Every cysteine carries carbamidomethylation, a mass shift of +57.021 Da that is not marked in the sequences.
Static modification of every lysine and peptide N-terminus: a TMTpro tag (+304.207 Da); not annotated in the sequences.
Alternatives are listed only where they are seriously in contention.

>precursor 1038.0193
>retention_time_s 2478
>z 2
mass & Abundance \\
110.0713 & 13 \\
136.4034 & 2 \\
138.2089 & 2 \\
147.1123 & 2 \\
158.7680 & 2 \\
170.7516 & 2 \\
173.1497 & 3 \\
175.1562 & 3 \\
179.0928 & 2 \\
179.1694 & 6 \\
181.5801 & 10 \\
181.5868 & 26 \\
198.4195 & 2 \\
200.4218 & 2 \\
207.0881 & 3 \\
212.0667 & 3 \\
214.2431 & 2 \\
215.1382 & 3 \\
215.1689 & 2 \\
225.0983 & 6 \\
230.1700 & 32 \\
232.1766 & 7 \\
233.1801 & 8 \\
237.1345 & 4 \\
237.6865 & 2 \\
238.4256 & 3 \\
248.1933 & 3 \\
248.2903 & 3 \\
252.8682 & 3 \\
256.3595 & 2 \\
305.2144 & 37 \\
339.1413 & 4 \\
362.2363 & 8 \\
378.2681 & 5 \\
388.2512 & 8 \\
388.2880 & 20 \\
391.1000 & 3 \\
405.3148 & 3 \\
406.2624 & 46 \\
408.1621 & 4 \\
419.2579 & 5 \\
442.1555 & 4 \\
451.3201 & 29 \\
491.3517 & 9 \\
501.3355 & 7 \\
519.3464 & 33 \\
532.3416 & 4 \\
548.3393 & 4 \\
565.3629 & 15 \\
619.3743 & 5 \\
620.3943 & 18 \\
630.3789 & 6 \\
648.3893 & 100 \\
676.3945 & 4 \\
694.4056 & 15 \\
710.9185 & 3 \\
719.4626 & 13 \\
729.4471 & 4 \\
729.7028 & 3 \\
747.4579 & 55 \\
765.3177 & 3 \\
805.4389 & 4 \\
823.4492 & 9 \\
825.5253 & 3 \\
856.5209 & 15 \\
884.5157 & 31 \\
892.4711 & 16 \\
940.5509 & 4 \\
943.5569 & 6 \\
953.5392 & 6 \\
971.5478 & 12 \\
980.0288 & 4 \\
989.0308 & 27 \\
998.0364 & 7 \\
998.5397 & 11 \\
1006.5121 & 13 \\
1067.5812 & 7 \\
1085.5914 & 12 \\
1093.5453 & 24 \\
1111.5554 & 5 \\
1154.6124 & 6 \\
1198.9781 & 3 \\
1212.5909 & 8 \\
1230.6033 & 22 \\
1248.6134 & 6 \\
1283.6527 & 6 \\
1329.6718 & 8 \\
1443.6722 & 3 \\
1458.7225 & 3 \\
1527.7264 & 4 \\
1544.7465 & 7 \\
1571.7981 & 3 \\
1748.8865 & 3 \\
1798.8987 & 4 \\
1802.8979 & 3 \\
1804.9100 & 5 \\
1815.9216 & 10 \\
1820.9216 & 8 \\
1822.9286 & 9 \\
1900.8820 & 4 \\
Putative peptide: TIEVHSNS(ph)EENK [0.99]
PTMs: phosphorylation on S8
Theoretical neutral mass: 2074.0229 Da
Error: +0.5 ppm
Matched intensity: 67%
Cleavages seen: 11 of 11
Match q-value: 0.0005
Taxon: Plasmodium falciparum
Precursor neutral mass: 2074.024 Da
Fragment matches: [(110.0713, "Imm-H"), (207.0881, "int HS-H2O"), (225.0983, "int HS"), (237.1345, "int VH"), (305.2144, "whole tag"), (339.1413, "int HSN"), (378.2681, "a1"), (406.2624, "b1"), (451.3201, "y1"), (491.3517, "a2"), (501.3355, "b2-H2O"), (519.3464, "b2"), (548.3393, "y2-NH3"), (565.3629, "y2"), (620.3943, "a3"), (630.3789, "b3-H2O"), (648.3893, "b3"), (676.3945, "y3-H2O"), (694.4056, "y3"), (719.4626, "a4"), (729.4471, "b4-H2O"), (747.4579, "b4"), (805.4389, "y4-H2O"), (823.4492, "y4"), (856.5209, "a5"), (884.5157, "b5"), (892.4711, "y5-H3PO4"), (943.5569, "a6"), (953.5392, "b6-H2O"), (971.5478, "b6"), (989.0308, "prec-H3PO4++"), (1006.5121, "y6-H3PO4"), (1067.5812, "b7-H2O"), (1085.5914, "b7"), (1093.5453, "y7-H3PO4"), (1154.6124, "b8-H3PO4"), (1230.6033, "y8-H3PO4"), (1283.6527, "b9-H3PO4"), (1329.6718, "y9-H3PO4"), (1458.7225, "y10-H3PO4"), (1571.7981, "y11-H3PO4")]

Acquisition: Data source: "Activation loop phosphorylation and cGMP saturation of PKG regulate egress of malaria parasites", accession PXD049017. Sample origin: Plasmodium falciparum 3D7. Sample details: strain: 3D7; material: schizonts; treatment: compound 2 for 2 h then washout for 15 min; extract: phosphopeptides (SMOAC TiO2 and Fe-NTA), high pH reversed-phase fraction; tmt mix: PKG-GFP control, pkg T695A and pkg T695E lines (rapamycin treated), 3 biological x 2 technical replicates; fraction: 4. enzyme=trypsin. The measurements used Orbitrap Eclipse as the mass spectrometer and HCD for fragmentation.